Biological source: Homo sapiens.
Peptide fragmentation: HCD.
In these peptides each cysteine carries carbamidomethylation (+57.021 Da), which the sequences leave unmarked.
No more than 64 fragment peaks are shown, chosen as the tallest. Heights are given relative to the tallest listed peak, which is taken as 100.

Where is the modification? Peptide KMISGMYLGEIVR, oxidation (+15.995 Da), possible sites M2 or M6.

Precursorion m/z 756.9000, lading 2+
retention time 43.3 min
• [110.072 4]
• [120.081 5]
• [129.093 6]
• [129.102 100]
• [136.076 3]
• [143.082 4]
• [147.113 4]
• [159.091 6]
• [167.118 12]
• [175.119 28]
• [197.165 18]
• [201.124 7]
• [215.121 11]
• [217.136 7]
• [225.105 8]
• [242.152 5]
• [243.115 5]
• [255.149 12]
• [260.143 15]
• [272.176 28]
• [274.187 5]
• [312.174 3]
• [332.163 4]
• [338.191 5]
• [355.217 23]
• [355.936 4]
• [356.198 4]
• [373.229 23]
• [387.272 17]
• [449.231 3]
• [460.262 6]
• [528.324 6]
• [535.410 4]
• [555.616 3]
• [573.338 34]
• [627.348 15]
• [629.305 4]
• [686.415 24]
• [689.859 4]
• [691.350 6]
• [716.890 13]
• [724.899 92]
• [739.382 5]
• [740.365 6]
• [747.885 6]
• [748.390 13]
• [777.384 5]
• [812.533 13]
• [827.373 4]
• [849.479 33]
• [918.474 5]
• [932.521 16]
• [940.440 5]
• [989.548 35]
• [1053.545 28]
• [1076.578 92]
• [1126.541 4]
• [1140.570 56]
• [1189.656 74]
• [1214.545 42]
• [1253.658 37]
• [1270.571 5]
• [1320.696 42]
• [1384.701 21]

Modification site M6, peptide KMISGM(ox)YLGEIVR. The site that agrees with y(9) at 1053.545, y(10) at 1140.570 and y(11) at 1253.658 is M6 and not M2.

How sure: 99%
Peak annotations: imm. Y 136.076, y(1) 175.119, b(2)-NH3 243.115, b(2) 260.143, y(2) 274.187, internal MIS 332.163, b(3)-H2O 355.217, b(3)-NH3 356.198, b(3) 373.229, y(3) 387.272, b(4) 460.262, y(5) 573.338, y(6) 686.415, precursor-CH4SO^2+ 724.899, precursor-H2O^2+ 747.885, precursor-NH3^2+ 748.390, b(7) 827.373, y(7) 849.479, y(8)-CH4SO 932.521, y(9)-CH4SO 989.548, y(9) 1053.545, y(10)-CH4SO 1076.578, b(10) 1126.541, y(10) 1140.570, y(11)-CH4SO 1189.656, y(11) 1253.658, y(12)-CH4SO 1320.696, y(12) 1384.701